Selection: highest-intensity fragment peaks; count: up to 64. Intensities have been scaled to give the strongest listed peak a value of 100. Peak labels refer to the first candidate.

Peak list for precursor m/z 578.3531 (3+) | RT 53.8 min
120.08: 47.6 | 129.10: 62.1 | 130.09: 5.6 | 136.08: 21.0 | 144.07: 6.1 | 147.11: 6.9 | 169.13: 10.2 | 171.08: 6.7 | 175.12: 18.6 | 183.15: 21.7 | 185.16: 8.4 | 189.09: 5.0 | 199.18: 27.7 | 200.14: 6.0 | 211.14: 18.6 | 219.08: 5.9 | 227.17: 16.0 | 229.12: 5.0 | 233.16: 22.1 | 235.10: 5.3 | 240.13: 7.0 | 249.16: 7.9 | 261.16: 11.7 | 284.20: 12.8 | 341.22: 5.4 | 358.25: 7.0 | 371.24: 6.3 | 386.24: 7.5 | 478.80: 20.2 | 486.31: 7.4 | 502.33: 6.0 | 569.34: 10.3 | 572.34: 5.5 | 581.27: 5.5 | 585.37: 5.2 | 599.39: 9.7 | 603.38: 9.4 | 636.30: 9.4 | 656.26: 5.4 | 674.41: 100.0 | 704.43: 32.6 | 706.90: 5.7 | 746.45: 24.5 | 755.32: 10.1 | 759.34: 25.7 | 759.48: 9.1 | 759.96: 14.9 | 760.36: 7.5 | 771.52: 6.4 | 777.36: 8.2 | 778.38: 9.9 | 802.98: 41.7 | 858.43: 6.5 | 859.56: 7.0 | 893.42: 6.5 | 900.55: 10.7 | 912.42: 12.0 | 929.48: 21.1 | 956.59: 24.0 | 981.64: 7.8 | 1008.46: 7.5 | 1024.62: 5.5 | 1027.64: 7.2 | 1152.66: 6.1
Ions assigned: 175.12 y1 +R | 585.37 y5 | 371.24 y6++ +R | 569.34 y10++ | 674.41 y12++ +PL | 802.98 y15++ +SGI | 386.24 b4 | 572.34 parent-H2O+++
Peptide: KSGIPLPLADRPIISR (90%)
Mods: none; Chemical formula: C78H137N23O21; Calculated monoisotopic mass: 1732.0359 Da; Precursor error: +0.9 ppm; Bond coverage: 6 of 15; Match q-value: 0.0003; Residues whose order the peaks leave open: S2-I4, P5-L6, P7-D10, P12-S15

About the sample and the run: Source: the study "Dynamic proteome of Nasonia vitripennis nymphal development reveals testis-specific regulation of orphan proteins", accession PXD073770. Sampled organism(s): Nasonia vitripennis. For digestion, trypsin was used. The spectra were recorded on Q Exactive HF.